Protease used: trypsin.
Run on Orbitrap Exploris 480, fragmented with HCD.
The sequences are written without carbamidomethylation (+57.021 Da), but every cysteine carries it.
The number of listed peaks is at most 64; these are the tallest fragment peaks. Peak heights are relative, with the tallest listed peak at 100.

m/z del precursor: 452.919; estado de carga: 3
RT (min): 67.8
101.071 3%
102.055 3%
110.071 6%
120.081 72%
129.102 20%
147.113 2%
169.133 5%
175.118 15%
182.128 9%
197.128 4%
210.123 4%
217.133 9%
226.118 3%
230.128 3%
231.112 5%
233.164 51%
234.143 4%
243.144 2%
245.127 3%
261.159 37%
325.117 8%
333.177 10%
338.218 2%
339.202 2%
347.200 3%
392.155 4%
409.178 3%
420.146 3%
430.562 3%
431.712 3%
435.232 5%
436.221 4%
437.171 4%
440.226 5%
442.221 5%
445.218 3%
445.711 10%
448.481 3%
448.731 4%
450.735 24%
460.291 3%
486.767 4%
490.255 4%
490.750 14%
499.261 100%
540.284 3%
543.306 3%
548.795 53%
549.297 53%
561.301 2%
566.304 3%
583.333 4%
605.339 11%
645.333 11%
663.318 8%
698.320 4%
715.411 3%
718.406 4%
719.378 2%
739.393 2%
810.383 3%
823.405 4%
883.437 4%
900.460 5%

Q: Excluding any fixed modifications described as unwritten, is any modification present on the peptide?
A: Nope.

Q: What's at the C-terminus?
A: The residue is arginine (R).

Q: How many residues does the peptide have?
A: Peptide length = 11 residues.

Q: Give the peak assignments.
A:
101.071	Imm-Q
102.055	Imm-E
120.081	Imm-F
169.133	int. VP-CO
175.118	y1
197.128	int. VP
226.118	int. PQ
233.164	a2
261.159	b2
333.177	y8³⁺
442.221	y7-NH3²⁺
450.735	y7²⁺
490.255	y8-H2O²⁺
490.750	y8-NH3²⁺
499.261	y8²⁺
540.284	y9-NH3²⁺
548.795	y9²⁺
549.297	y9²⁺ 13C
605.339	y10²⁺
883.437	y7-NH3
900.460	y7

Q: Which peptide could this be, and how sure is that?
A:
- FLVPPQESQRR, 99%